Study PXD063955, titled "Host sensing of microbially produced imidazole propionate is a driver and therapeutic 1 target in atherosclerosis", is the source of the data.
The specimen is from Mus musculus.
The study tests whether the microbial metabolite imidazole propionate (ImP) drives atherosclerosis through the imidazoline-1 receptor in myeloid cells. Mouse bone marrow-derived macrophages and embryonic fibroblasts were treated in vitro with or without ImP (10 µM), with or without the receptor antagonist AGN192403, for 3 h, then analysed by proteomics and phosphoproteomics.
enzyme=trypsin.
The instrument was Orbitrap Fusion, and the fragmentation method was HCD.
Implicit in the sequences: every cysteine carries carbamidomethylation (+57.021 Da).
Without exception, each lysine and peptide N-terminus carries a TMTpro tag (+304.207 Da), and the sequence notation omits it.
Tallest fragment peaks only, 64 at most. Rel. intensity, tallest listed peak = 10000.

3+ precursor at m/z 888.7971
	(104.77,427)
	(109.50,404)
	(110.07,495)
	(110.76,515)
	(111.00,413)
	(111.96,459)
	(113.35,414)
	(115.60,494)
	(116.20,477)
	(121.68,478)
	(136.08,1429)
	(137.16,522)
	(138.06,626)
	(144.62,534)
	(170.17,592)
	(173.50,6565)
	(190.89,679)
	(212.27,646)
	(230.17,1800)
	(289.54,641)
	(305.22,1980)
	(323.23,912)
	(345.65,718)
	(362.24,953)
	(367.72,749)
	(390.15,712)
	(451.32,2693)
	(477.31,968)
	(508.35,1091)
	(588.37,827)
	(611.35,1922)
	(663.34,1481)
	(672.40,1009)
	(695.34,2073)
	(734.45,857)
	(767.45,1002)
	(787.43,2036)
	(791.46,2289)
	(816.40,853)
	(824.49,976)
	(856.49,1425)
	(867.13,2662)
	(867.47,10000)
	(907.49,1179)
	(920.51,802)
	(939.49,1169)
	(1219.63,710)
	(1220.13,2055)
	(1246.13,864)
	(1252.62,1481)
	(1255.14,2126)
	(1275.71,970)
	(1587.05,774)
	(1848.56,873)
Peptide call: GPNVDM[Oxidation]SRPDIEIEGPEGK, high
Elemental formula: C101[13C]14H188N26[15N]4O39S
Calculated mass: 2663.3722 Da
Intensity explained: 43%
Bond coverage: 10 of 18
Protein: AHNAK nucleoprotein (Ahnak, E9Q616)
Protein positions: 2401-2419
Observed mass: 2663.369 Da
Fragment annotation:
ion	m/z
p-CH4SO^3	867.47
y1	451.32
y5	791.46
b10^2	695.34
b5	787.43
whole tag	305.22
y14-CH4SO^2	907.49
y14^2	939.49
y2	508.35
b4	672.40
y9	1275.71
b1	362.24
y4	734.45
b12^2	816.40
y6	920.51
y4^2	367.72